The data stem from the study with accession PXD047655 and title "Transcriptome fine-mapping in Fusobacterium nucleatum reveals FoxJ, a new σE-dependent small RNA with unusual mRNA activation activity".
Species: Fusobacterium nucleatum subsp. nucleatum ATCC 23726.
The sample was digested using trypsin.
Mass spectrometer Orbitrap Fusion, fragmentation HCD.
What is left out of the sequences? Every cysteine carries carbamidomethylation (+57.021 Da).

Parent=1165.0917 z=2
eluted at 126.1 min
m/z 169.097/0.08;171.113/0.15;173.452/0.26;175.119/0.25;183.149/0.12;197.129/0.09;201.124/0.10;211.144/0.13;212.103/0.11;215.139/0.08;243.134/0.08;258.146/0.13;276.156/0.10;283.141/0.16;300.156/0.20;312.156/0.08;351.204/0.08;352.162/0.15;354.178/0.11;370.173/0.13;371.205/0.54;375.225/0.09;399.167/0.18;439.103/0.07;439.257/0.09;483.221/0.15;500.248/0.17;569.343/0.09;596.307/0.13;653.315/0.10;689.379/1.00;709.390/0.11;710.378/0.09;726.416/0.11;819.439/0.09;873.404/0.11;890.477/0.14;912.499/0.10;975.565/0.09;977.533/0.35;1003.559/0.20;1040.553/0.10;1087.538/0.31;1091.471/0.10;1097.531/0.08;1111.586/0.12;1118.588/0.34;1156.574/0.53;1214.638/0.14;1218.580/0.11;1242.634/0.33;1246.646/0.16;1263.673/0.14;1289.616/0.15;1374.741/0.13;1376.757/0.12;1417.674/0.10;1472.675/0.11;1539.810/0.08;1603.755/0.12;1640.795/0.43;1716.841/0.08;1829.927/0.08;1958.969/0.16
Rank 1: RVDEILWQAMPWDVMGGVAR, probability 90%
Mods: none; Calculated mass: 2328.1507 Da; Mass error: +7.8 ppm; Cleavages seen: 10 of 19; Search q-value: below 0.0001; Organism: Fusobacterium nucleatum; Precursor neutral mass: 2328.169 Da; Order not fixed by the main ion series: R1-D3, P11-D13, V14-A19
Peak assignments: internal VA = 171.113 | y1 = 175.119 | internal EI-CO = 215.139 | internal EI = 243.134 | b3-NH3 = 354.178 | b3 = 371.205 | internal PWD = 399.167 | b4-NH3 = 483.221 | b4 = 500.248 | b5-NH3 = 596.307 | y7 = 689.379 | b6-NH3 = 709.390 | b6 = 726.416 | b7 = 912.499 | b8 = 1040.553 | y10 = 1087.538 | b9 = 1111.586 | parent-NH3^2+ = 1156.574 | a10 = 1214.638 | y11 = 1218.580 | b10 = 1242.634 | y12 = 1289.616 | y13 = 1417.674 | y14 = 1603.755 | b13 = 1640.795 | y15 = 1716.841 | y16 = 1829.927 | y17 = 1958.969